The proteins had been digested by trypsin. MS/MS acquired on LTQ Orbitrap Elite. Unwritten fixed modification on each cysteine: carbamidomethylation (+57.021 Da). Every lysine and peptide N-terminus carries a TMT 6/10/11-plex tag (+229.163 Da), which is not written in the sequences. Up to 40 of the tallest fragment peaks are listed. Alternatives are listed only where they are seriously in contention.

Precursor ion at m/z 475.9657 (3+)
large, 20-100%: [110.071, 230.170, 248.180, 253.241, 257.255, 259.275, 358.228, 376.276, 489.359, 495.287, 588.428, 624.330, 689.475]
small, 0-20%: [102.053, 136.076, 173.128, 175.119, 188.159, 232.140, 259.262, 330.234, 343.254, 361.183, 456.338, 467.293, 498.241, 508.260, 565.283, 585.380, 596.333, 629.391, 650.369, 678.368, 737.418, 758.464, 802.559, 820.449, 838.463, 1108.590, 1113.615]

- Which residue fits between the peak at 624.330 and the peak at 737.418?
  The match is leucine or isoleucine (L/I): gap 113.088, residue mass 113.084.

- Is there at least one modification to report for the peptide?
  Modifications to report: none.

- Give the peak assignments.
  y2 at 489.359, y1 at 376.276, b2 at 495.287, intact tag at 230.170, b3 at 624.330, Imm-H at 110.071, b1 at 358.228, y3 at 588.428, y4 at 689.475, a2 at 467.293, a1 at 330.234, b4 at 737.418, a3 at 596.333, b5-18 at 820.449, y5 at 802.559, b5 at 838.463

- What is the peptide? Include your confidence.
  QHELTVIK, almost certain

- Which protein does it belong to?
  Dynein regulatory complex protein 9 (MGAL_10B002165, A0A8B6BYY8), residues 300 to 307.

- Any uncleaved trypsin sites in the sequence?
  There are none.

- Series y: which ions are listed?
  y1, y2, y3, y4 and y5.

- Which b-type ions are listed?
  b1, b2, b3, b4 and b5.